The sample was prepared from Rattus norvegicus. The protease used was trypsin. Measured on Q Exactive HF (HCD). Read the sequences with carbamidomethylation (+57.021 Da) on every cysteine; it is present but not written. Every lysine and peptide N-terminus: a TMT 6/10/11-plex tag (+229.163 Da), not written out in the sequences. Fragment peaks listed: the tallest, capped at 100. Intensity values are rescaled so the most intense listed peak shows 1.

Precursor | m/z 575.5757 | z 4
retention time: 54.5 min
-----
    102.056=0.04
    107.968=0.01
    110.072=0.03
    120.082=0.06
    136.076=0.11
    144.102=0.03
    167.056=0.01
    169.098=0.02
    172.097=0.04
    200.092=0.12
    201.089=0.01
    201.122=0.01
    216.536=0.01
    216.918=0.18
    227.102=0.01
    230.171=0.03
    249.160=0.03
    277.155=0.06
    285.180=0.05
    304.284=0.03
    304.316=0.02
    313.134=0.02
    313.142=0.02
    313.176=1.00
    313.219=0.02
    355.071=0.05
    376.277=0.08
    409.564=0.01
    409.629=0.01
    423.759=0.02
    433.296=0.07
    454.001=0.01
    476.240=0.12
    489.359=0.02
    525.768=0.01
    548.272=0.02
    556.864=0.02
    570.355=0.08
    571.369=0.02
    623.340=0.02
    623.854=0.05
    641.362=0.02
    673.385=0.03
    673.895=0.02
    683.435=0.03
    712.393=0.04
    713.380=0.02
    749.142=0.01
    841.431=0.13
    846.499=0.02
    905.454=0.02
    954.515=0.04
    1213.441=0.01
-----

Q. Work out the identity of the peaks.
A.
y1: 376.277
y2: 433.296
y3: 570.355
y4: 683.435
y5: 846.499
y5 2+: 423.759
y9 2+: 623.854
y10 2+: 673.385
b3: 641.362
b4: 712.393
b5: 841.431
b6: 954.515
b3-H2O: 623.340
imm(E): 102.056
imm(H): 110.072
imm(F): 120.082
imm(Y): 136.076
cleaved tag: 230.171

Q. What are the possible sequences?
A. FYTAEIVSALEYLHGK
Probability correct: 99%

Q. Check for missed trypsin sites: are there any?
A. None.

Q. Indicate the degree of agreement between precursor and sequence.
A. Against the calculated m/z of 575.5739, the error is +3.1 ppm.

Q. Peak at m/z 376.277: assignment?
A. That peak, m/z 376.277, is y1: the last residue (K), charge 1+.